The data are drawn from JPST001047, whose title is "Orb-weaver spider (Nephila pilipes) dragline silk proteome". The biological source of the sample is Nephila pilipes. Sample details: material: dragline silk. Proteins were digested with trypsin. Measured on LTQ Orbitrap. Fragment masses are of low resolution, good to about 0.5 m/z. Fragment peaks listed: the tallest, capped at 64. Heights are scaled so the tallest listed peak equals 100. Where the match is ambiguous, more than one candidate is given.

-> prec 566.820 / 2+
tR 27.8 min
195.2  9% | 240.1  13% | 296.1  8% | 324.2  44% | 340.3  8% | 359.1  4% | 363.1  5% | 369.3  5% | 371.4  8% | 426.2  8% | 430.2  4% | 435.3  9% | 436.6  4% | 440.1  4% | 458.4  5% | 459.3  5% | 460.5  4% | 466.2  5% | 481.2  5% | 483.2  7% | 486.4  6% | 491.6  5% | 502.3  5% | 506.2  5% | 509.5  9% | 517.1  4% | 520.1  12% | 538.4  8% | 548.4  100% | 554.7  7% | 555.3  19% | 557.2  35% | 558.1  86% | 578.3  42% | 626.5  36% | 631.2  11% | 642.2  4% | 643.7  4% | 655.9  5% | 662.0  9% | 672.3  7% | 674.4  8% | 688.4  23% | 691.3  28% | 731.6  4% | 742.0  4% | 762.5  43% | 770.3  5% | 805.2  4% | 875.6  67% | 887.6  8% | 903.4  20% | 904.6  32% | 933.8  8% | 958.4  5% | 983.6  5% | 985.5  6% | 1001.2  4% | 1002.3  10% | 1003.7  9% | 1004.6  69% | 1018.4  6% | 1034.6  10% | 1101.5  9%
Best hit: KEIALSQSTR
Match confidence: secure
Modifications: none
Elemental formula: C47H85N15O17
Matched peaks:
ion	m/z
parent-H2O 2+	558.1
y9	1004.6
y8	875.6
y7	762.5
y5	578.3
y6	691.3
b5	555.3
b2-H2O	240.1
b3	371.4
b5-NH3	538.4
y6-NH3	674.4
b7	770.3
b9	958.4
y3	363.1
b6	642.2